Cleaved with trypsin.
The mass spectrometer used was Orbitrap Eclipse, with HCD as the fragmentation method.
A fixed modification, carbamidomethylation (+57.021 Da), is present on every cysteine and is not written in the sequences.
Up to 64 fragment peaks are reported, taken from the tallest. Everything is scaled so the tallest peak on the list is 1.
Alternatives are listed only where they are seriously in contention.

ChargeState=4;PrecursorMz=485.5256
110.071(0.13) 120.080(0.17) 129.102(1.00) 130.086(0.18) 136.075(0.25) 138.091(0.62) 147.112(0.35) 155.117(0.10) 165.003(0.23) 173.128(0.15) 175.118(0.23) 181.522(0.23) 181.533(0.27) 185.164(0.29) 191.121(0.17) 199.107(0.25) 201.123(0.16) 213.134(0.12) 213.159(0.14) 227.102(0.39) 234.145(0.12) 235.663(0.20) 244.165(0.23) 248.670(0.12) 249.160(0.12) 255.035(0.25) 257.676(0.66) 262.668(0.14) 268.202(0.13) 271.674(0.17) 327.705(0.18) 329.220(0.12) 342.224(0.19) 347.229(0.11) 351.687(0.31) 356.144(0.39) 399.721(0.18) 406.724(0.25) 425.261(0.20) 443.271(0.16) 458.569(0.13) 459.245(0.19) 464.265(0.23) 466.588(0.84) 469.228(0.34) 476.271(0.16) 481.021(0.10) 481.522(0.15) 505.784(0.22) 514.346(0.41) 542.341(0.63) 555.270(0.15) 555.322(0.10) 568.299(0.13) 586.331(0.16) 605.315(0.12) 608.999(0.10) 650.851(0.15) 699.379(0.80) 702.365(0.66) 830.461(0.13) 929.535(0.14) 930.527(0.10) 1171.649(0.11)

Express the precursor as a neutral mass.
1938.073 Da [(m/z − 1.00728) × 4].

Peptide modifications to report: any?
Modifications to report: none.

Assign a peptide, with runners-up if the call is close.
RGKTVPEELVKPEELSK (99%)

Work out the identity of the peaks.
129.102 [y1-18]; 130.086 [y1-17]; 147.112 [y1]; 173.128 [internal TV-28]; 185.164 [internal LV-28]; 199.107 [internal PE-28]; 201.123 [internal TV]; 213.134 [b4-18^2+]; 213.159 [internal LV]; 227.102 [internal PE]; 234.145 [y2]; 262.668 [b5-18^2+]; 271.674 [b5^2+]; 329.220 [y3-18]; 342.224 [b3]; 347.229 [y3]; 351.687 [y6^2+]; 356.144 [internal PEE]; 406.724 [y7-18^2+]; 425.261 [b4-18]; 443.271 [b4]; 459.245 [y4-17]; 466.588 [y12^3+]; 469.228 [internal PEEL]; 476.271 [y4]; 481.021 [p-18^4+]; 505.784 [b9^2+]; 514.346 [a5]; 542.341 [b5]; 555.322 [b10^2+]; 568.299 [internal PEELV]; 586.331 [y10^2+]; 605.315 [y5]; 650.851 [y11^2+]; 699.379 [y12^2+]; 702.365 [y6]; 830.461 [y7]; 929.535 [y8]; 1171.649 [y10]

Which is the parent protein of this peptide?
Pre-mRNA-processing factor 19 (PRPF19, Q9UMS4), residues 190 to 206.

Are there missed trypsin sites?
n = 2; after R1 and K3.